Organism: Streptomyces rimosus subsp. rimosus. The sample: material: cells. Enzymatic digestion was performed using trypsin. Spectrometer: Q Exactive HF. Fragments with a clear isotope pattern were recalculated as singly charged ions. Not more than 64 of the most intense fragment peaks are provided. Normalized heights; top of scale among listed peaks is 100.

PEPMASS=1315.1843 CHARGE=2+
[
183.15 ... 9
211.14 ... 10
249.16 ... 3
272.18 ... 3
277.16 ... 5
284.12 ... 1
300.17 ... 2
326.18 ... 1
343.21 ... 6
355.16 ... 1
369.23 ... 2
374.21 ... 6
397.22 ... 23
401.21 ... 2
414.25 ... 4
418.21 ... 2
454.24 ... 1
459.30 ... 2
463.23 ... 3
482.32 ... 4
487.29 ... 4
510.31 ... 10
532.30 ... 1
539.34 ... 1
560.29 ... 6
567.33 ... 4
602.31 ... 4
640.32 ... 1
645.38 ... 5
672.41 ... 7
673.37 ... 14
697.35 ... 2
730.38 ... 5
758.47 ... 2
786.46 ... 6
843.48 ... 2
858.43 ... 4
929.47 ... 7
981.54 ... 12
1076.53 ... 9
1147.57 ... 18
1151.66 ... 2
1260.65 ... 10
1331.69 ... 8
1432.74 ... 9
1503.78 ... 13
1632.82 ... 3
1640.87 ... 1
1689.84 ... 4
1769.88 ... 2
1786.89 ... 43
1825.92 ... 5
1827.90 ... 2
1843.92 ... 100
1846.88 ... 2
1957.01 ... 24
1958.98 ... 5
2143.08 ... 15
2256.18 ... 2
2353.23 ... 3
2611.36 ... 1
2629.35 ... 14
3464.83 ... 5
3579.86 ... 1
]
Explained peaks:
183.15 internal LP-CO
211.14 internal LP
249.16 a2
272.18 internal IW-CO
277.16 b2
284.12 internal PGE
300.17 internal IW
343.21 y3
355.16 internal PGEA
374.21 b3
397.22 y4-NH3
414.25 y4
418.21 internal AFAQ
459.30 a4
487.29 b4
510.31 internal LPIW
567.33 internal PIWIG
602.31 y6
645.38 a5
673.37 b5
758.47 a6
786.46 b6
843.48 b7
858.43 y8
929.47 y9
1076.53 y10
1147.57 y11
1260.65 y12
1331.69 y13
1432.74 y14
1503.78 y15
1632.82 y16
1689.84 y17
1769.88 y18-NH3
1786.89 y18
1825.92 y19-H2O
1843.92 y19
1957.01 y20
2143.08 y21
2256.18 y22
2353.23 y23
2629.35 precursor
Likeliest peptide: YLPIWIGPGEATAIAFAQQGMAPAR
Confidence in the match: confident
Modified residues: none; Chemical formula: C122H185N31O32S; Calculated mass: 2628.3523 Da; Precursor error: +0.7 ppm; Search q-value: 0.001